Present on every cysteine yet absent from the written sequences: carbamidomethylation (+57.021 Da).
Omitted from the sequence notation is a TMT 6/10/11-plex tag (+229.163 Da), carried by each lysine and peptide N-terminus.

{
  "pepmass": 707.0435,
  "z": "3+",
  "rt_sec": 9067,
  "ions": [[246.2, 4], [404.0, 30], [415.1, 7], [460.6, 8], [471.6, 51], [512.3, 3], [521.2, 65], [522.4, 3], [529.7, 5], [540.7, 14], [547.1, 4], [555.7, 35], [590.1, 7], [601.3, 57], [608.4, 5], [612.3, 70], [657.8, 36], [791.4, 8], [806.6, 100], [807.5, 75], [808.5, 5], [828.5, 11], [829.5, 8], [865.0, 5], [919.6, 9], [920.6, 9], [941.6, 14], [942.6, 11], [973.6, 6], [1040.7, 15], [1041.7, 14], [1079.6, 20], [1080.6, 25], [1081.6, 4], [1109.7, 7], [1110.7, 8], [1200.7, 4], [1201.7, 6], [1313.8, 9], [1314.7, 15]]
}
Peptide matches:
  QENLNLVCIPTSFQAR	99%
Molecular formula: C89[13C]4H152N25[15N]O28S
Theoretical neutral mass: 2118.1095 Da
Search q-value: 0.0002
Protein: Ribose-5-phosphate isomerase (RPIA, P49247)
Residues: 121-136
Species: Homo sapiens
Measured neutral mass: 2118.109 Da
Residues whose order the peaks leave open: Q1-N5, P10-T11, S12-Q14, A15-R16
Peak annotations:
246.2,y2+
608.4,y5+
806.6,y7+
404.0,y7++
919.6,y8+
460.6,y8++
1079.6,y9+
540.7,y9++
590.1,y10++
828.5,b5+
941.6,b6+
471.6,b6++
1040.7,b7+
1200.7,b8+
1313.8,b9+
657.8,b9++
521.2,y4+ or b7++
601.3,b8++ or b3+
791.4,b12-H2O++ or b12-NH3++

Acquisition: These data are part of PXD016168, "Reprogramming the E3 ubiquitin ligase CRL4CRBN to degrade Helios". The sample derives from Homo sapiens. Experimental condition: run type: fraction series; strain: Jurkat; material: cells; health: T-cell acute lymphoblastic leukemia cell line; time: 4 hours; tmt channels: vehicle (DMSO) x3, ALV1 1 µM, ALV2 1 µM; fraction: 23. Enzymatic digestion was performed using trypsin. Instrument = Orbitrap Fusion Lumos; fragmentation = CID. Fragments were measured at unit resolution, so match them within 0.5 m/z.